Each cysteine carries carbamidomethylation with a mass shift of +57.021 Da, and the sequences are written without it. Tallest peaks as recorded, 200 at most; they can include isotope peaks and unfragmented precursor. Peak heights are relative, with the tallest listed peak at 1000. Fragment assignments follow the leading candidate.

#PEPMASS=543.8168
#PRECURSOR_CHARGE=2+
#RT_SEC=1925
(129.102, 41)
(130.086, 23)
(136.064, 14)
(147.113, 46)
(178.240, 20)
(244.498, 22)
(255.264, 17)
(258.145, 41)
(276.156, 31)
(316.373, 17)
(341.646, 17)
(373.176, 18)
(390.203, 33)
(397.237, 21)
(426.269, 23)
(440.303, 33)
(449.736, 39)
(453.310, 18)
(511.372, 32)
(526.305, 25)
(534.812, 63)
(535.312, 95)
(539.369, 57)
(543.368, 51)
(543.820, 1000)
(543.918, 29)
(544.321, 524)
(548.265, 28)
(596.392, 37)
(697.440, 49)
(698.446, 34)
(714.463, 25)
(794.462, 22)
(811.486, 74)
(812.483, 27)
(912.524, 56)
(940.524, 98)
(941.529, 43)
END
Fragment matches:
y1-H2O 129.102
y1-NH3 130.086
y1 147.113
y2-H2O 258.145
y2 276.156
y3-NH3 373.176
y3 390.203
b8-H2O 2+ 397.237
b4 440.303
a5 511.372
parent-H2O 2+ 534.812
parent-NH3 2+ 535.312
b5 539.369
parent 2+ 543.820
parent 2+ iso1 544.321
y5 548.265
b6 596.392
b7 697.440
b7 iso1 698.446
b8-NH3 794.462
b8 811.486
b8 iso1 812.483
y9-H2O 912.524
b9 940.524
b9 iso1 941.529
Best hit: RLVAVGTNEK
Confidence in the match: very high, 99%
Other contenders: none found
Mods: none
Formula: C46H83N15O15
Calculated monoisotopic mass: 1085.6193 Da
Mass error: -0.2 ppm
Taxon: Caenorhabditis elegans
Precursor neutral mass: 1085.619 Da
Residues whose order the peaks leave open: R1-A4

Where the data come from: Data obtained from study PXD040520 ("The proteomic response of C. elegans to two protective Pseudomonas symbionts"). The sample under study is from Caenorhabditis elegans. Conditions of this sample: material: whole body; genotype: wild type; treatment: Escherichia coli OP50 (control); time: 12 h post L4 (young adult); medium: peptone-free medium plates. Enzymatic digestion was performed using trypsin. The fragmentation method was HCD, and the measurements were made on Orbitrap Fusion Lumos.